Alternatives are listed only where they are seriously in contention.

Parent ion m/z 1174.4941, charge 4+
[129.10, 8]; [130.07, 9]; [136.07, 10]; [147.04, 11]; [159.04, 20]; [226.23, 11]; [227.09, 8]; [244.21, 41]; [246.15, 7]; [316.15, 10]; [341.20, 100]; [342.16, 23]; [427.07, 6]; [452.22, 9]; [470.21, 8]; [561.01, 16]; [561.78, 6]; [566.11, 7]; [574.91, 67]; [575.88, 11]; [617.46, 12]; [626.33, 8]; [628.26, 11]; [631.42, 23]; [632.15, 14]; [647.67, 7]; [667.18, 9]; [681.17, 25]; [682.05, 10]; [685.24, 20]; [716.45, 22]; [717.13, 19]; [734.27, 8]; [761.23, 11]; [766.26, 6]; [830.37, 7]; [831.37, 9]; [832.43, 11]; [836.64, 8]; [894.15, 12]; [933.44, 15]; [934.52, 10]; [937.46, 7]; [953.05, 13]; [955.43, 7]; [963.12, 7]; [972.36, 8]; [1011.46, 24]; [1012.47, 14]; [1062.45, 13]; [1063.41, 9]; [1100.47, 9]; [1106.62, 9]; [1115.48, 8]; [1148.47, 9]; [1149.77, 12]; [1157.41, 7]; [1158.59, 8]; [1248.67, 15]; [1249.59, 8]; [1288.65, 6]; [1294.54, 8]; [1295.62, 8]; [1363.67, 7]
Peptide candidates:
1) AEDSSDRPLEGHSYQNSSGDNSQNS[+79.9663]NIDQSFWETFGSAEPPK 0.25
2) AEDSSDRPLEGHSYQNSSGDNSQNSNIDQS[+79.9663]FWETFGSAEPPK 0.25
3) AEDSSDRPLEGHSYQNSS[+79.9663]GDNSQNSNIDQSFWETFGSAEPPK 0.15
4) AEDSSDRPLEGHSYQNSSGDNS[+79.9663]QNSNIDQSFWETFGSAEPPK 0.15
Annotation for the first candidate: 129.10 -> y1-H2O, 130.07 -> y1-NH3, 136.07 -> Y immonium, 147.04 -> y1, 159.04 -> W immonium, 226.23 -> y2-H2O, 244.21 -> y2, 316.15 -> b3, 341.20 -> y3, 452.22 -> y4-H2O, 470.21 -> y4, 628.26 -> y6, 647.67 -> b12^2, 685.24 -> y7, 761.23 -> b7, 830.37 -> a8, 832.43 -> y8, 894.15 -> b16^2, 933.44 -> y9, 934.52 -> y9 isotope, 937.46 -> b17^2, 1011.46 -> y18-H3PO4^2, 1062.45 -> y10, 1063.41 -> y10 isotope, 1100.47 -> b10, 1157.41 -> b11, 1158.59 -> b22-H2O^2, 1248.67 -> y11, 1249.59 -> y11 isotope, 1294.54 -> b12, 1295.62 -> b12 isotope

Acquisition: The sample derives from Mus musculus. Acquisition was done on Orbitrap Fusion Lumos. Fragment masses are of low resolution, good to about 0.5 m/z.